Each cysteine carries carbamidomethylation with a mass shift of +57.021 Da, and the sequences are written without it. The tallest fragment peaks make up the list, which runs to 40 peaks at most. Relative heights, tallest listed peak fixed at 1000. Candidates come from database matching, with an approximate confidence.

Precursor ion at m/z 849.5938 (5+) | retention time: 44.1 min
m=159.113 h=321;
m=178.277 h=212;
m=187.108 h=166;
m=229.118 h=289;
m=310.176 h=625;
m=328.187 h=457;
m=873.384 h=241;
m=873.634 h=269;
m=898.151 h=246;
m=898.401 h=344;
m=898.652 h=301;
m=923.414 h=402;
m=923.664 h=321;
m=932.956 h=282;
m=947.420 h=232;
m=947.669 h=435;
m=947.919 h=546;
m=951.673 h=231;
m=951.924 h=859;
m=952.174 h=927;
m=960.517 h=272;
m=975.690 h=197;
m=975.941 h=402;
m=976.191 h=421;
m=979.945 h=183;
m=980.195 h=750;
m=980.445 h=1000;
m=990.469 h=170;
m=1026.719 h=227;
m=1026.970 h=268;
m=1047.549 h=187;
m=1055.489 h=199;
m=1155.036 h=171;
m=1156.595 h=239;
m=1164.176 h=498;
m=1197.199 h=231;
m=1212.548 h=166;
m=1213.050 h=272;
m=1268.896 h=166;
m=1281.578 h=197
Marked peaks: 1055.489 (y18²⁺), 1155.036 (y20²⁺ +AQ), 1212.548 (y21²⁺ +D), 229.118 (b2 +(ac)-VS), 328.187 (b3 +V), 310.176 (b3-H2O), 1213.050 (y21²⁺ 13C)
Proposed peptides:
1) (ac)-VSVINTVDTSHEDMIHDAQMDYYGTRLATCSSDRSVK, probability 0.60

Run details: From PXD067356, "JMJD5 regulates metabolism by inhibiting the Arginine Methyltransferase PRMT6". Species in the dataset: Homo sapiens and Mus musculus. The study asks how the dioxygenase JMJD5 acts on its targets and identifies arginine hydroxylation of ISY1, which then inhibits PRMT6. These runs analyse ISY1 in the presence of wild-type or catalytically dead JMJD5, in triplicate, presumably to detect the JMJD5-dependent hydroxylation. Sample conditions: genotype: JMJD5 wild type. The protein sample was treated with trypsin for digestion. These are HCD spectra acquired on Orbitrap Fusion Lumos.